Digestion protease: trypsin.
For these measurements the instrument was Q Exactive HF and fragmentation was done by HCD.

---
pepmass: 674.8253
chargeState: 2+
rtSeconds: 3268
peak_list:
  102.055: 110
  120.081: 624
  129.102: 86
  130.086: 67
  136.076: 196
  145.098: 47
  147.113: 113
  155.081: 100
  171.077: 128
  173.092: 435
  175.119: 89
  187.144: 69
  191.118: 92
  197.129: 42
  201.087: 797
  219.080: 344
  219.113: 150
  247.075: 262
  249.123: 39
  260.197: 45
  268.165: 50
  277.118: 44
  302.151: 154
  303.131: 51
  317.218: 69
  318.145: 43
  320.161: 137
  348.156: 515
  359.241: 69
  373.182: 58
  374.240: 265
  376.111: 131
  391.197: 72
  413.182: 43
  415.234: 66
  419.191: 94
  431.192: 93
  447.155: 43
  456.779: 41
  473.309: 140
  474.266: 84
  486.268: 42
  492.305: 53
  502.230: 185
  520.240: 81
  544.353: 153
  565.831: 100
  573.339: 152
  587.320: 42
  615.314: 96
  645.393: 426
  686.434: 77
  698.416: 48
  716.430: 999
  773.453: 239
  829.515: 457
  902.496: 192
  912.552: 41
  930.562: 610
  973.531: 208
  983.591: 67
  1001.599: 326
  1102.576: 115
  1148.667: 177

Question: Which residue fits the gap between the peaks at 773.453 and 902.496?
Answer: The gap is 129.043, which matches glutamate (E), residue mass 129.043.

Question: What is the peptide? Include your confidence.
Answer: DMEAESLVDAIR
Estimated confidence: confident, 99%

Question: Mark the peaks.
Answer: Imm-E (102.055), y1 (175.119), a2 (219.080), b2 (247.075), y3 (359.241), b4 (447.155), y4 (474.266), y5 (573.339), y7 (773.453), y8 (902.496), y9 (973.531), y10 (1102.576)

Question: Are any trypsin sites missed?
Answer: None present.

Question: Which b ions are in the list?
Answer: b2 and b4.